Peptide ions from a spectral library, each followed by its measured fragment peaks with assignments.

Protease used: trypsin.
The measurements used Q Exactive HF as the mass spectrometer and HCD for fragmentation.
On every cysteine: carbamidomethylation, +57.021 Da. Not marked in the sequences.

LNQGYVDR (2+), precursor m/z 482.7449
101.071 8 imm Q
110.072 5
127.087 5
129.103 38
136.076 25 imm Y
147.113 18
155.118 17
159.091 5
175.120 38 y1
183.113 21
187.145 6
200.139 7 a2
203.121 28
209.105 33
209.130 11
211.108 24 b2-NH3
226.084 6
228.134 34 b2
243.110 6 internal NQ
245.160 4
279.971 21
281.968 7
290.145 26 y2
302.074 17
351.169 6
360.178 9 y6-H2O(2+)
389.212 42 y3
408.690 8
409.180 6
423.703 5
474.239 5
552.276 24 y4
590.257 5
592.278 5
609.297 100 y5
610.309 10
703.364 5
720.334 19 y6-NH3
737.355 57 y6
817.355 7
834.377 9 y7-NH3
851.403 24 y7
Match confidence: confident, 99%